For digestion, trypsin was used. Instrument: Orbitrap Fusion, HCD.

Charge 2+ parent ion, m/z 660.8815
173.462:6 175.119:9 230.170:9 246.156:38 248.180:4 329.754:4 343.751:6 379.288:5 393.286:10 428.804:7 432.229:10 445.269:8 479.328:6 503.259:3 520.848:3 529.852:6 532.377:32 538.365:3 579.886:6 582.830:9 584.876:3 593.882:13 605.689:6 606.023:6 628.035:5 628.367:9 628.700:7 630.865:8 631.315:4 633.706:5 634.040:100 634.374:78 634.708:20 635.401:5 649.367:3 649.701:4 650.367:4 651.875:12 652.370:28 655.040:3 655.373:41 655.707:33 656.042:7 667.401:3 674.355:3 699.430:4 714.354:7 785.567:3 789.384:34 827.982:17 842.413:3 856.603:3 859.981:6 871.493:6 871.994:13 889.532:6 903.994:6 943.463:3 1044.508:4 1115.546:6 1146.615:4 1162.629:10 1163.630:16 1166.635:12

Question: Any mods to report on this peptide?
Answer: Modified: yes (a TMT 6/10/11-plex tag on the N-terminus and a TMT 6/10/11-plex tag on K6).

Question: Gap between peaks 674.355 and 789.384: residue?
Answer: Peak-to-peak difference 115.029; matches aspartate (D), residue mass 115.027.

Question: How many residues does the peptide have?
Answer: 7 amino acid residues.

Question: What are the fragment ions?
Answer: 175.119 = y1 | 532.377 = y2 | 889.532 = y5 | 445.269 = y5^2 | 432.229 = b2 | 674.355 = b4 | 789.384 = b5 | 651.875 = precursor-H2O^2 | 652.370 = precursor-NH3^2 | 230.170 = whole tag

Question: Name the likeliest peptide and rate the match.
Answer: {"[TMT6plex]-SDLEDK[TMT6plex]R": 0.90}

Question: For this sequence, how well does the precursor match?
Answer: Theoretical m/z 660.8798; mass error +2.6 ppm.

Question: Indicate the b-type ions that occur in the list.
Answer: b2, b4 and b5.

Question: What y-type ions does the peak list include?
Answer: y1, y2 and y5.

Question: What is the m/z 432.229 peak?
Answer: For m/z 432.229, the assignment is b2: the first 2 residues (SD), charge 1+.